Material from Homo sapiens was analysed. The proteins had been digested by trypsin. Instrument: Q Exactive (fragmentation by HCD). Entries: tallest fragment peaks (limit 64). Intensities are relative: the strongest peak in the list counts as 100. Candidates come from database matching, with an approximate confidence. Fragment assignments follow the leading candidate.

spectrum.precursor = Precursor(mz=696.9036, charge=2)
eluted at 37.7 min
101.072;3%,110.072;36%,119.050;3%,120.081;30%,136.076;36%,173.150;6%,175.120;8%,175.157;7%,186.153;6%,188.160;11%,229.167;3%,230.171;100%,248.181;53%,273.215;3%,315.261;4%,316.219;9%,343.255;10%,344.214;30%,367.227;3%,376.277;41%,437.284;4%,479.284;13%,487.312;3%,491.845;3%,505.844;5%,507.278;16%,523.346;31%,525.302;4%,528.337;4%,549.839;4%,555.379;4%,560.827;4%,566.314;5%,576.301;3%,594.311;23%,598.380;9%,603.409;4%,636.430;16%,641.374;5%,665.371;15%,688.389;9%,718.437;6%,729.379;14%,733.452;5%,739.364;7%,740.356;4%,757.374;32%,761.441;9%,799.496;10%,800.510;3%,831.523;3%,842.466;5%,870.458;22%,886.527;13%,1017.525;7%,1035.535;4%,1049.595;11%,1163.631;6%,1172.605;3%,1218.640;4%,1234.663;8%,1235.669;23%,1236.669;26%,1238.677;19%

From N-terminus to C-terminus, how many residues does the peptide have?
Residues: 7.

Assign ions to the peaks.
- y1+ +K(tmt), 376.277
- y2+ +F, 523.346
- y3+ +I, 636.430
- y4+ +Y, 799.496
- y5+ +S, 886.527
- y6+ +Y, 1049.595
- y6++, 525.302
- b1+ +(tmt)-N, 344.214
- b2+ +Y, 507.278
- b3+ +S, 594.311
- b4+ +Y, 757.374
- b5+ +I, 870.458
- b6+ +F, 1017.525
- b3-H2O+, 576.301
- b4-H2O+, 739.364
- a1+, 316.219
- a2+, 479.284
- a3+, 566.314
- a4+, 729.379
- a5+, 842.466
- precursor-NH3++, 688.389
- immonium F, 120.081
- immonium Y, 136.076
- cleaved tag, 230.171

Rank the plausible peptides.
{"(tmt)-NYSYIFK(tmt)": 0.99}

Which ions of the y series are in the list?
y1, y2, y3, y4, y5 and y6.

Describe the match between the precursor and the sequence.
The error is +5.1 ppm, given a calculated m/z of 696.9000.

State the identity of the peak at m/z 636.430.
mz=636.430; ion=y3+; description=the last 3 residues (IFK), charge 1+

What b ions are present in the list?
b1, b2, b3, b4, b5 and b6.